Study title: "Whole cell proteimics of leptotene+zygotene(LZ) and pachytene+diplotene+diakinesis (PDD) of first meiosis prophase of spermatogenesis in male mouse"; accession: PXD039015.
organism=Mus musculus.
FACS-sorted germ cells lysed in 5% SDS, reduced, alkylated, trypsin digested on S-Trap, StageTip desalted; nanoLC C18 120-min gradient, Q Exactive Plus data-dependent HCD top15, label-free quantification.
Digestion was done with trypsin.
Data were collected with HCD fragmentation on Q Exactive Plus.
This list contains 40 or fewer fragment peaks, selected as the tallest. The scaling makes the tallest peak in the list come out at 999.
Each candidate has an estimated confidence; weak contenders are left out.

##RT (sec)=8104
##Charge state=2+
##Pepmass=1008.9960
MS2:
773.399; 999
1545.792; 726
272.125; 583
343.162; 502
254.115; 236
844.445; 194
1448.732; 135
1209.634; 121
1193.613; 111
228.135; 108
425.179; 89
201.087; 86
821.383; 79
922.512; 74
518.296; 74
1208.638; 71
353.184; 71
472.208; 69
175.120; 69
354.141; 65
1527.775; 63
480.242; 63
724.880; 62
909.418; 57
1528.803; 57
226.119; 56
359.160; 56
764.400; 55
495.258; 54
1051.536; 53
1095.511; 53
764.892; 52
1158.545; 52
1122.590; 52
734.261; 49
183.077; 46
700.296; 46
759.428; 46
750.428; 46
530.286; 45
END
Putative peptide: [Acetyl]-ASAAEPPGTAAEYLQELTR
Assignment confidence: 90%
Mods: acetylation on the N-terminus | Molecular formula: C87H137N23O32 | Theoretical neutral mass: 2015.9800 Da | Explained intensity: 78% | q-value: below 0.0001 | Protein: IQ motif and Sec7 domain 1 (Iqsec1, A0A1D5RM83) | Protein positions: 2-20 | Precursor neutral mass: 2015.977 Da | Order taken from the database: A1-S2, P7-T9, L14-Q15, E16-T18
Assigned peaks: {"175.120": "y1", "183.077": "b2-H2O", "201.087": "b2", "254.115": "b3-H2O", "272.125": "b3", "343.162": "b4", "353.184": "int PPGT", "359.160": "int SAAE", "472.208": "b5", "495.258": "int PPGTAA", "518.296": "y4", "724.880": "y13 2+", "759.428": "y6", "764.400": "y14-H2O 2+", "764.892": "y14-NH3 2+", "773.399": "y14 2+", "922.512": "y7", "1051.536": "y8", "1095.511": "b12", "1122.590": "y9", "1193.613": "y10", "1448.732": "y13", "1527.775": "y14-H2O", "1545.792": "y14"}